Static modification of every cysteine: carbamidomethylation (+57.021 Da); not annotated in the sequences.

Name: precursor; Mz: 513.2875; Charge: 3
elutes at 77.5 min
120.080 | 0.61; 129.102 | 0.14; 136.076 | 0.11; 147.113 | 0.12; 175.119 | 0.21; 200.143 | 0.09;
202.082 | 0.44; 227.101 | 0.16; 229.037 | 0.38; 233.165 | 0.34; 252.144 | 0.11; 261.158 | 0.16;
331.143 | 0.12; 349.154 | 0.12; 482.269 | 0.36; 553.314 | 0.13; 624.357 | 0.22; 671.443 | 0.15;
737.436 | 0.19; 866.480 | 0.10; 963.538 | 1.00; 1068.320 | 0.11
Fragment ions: 175.12 y_1; 553.31 y_4; 624.36 y_5; 737.44 y_6; 866.48 y_7; 963.54 y_8; 482.27 y_8^2; 261.16 b_2; 233.17 a_2; 202.08 internal SN; 227.10 internal PE; 120.08 Imm-F
Call: LFSNIPEIAQLHR (prob. 0.99)
Modified residues: none; Formula: C70H112N20O19; Calculated mass: 1536.8413 Da; Mass error: -0.4 ppm; Share of listed intensity explained: 73%; Backbone bonds with an ion: 7 of 12; Protein: Pleckstrin homology domain-containing family G member 5 (PLEKHG5, O94827); Position in protein: 383-395

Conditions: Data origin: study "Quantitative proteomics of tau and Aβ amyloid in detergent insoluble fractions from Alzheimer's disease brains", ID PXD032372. Organism(s): Homo sapiens. Sample details: material: frontal cortex; clinical group: Alzheimer's disease. Digestion of the proteins employed trypsin. MS instrument: Orbitrap Eclipse | fragmentation: HCD.